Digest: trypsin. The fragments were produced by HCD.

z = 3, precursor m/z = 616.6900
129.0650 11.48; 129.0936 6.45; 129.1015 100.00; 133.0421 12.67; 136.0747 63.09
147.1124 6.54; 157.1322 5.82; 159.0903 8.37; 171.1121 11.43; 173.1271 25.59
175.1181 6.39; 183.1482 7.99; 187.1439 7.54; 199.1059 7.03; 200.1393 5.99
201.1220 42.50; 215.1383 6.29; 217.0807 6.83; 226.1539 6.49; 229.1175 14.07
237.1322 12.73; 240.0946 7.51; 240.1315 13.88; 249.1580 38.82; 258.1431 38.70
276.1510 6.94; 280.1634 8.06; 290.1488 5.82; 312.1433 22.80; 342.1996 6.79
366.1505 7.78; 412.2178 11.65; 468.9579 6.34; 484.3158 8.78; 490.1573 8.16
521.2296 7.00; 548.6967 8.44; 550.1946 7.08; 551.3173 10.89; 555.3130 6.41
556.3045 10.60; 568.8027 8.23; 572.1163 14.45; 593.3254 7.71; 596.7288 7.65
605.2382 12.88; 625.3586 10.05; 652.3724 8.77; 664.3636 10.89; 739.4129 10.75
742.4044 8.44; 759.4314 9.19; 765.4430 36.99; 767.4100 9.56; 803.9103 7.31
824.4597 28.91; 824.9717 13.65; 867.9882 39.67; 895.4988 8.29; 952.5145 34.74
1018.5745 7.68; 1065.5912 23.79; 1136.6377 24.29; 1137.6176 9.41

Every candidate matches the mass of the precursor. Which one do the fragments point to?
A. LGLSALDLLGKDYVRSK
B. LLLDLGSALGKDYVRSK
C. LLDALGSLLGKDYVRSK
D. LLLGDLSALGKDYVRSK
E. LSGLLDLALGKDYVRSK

LSGLLDLALGKDYVRSK, labeled E.

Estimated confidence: very strong
Fragment matches: y1 147.1124 | y5 652.3724 | y6 767.4100 | y7 895.4988 | y8 952.5145 | y9 1065.5912 | y10 1136.6377 | y11++ 625.3586 | y13++ 739.4129 | y15++ 824.4597 | y16++ 867.9882 | b2 201.1220 | b3 258.1431 | b5 484.3158 | y1-H2O 129.1015 | b3-H2O 240.1315 | b8-H2O 765.4430 | a2 173.1271 | int GL 171.1121 | int LD 229.1175 | int LLD 342.1996 | immonium Y 136.0747